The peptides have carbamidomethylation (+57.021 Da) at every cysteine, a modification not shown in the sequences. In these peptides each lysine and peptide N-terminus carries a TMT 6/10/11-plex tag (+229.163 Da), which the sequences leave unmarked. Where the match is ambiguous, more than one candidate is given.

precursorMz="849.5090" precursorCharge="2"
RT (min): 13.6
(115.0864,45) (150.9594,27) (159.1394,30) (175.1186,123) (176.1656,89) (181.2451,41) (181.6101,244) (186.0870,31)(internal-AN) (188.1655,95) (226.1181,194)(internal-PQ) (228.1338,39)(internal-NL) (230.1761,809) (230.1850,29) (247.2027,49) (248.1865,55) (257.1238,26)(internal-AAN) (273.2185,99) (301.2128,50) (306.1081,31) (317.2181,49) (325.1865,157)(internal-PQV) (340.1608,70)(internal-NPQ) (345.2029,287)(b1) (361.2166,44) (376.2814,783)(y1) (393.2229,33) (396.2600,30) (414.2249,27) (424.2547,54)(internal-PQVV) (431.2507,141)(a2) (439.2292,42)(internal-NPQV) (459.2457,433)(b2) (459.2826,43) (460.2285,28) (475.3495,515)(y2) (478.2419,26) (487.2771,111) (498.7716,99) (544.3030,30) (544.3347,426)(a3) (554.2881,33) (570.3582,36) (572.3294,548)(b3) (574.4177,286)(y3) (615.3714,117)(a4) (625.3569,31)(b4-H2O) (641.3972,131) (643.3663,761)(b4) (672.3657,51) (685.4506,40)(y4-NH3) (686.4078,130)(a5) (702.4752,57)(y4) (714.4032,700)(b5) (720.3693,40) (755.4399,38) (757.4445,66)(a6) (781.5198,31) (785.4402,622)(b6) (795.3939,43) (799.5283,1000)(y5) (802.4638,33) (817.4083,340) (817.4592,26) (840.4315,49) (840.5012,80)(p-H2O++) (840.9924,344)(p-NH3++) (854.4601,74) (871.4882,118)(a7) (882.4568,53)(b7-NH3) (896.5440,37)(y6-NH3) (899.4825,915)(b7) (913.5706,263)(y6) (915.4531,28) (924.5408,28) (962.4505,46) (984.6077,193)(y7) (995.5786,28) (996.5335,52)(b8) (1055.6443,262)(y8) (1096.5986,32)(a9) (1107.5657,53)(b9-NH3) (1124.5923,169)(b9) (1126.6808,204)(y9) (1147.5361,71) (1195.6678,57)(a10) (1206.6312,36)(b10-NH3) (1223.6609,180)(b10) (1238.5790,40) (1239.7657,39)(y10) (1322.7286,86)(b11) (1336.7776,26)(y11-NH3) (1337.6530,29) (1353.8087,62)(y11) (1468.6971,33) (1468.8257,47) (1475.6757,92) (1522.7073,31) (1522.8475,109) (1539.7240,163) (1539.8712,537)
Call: DNLAAANPQVVK 99%
Mods: only the fixed ones
Molecular formula: C69[13C]8H130N18[15N]2O22
Calculated mass: 1696.9878 Da
Matched intensity: 70%
Bond coverage: 11 of 11
Protein: Uncharacterized sulfatase YdeN (ydeN, P77318)
Neutral mass: 1697.003 Da

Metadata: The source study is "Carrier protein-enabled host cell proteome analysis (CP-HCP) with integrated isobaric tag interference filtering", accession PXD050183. Material from Escherichia coli was analysed. The sample: strain: DH5-alpha; material: cell lysate digest; medium: LB broth. The digestion used trypsin. The measurements used Orbitrap Fusion as the mass spectrometer and HCD for fragmentation.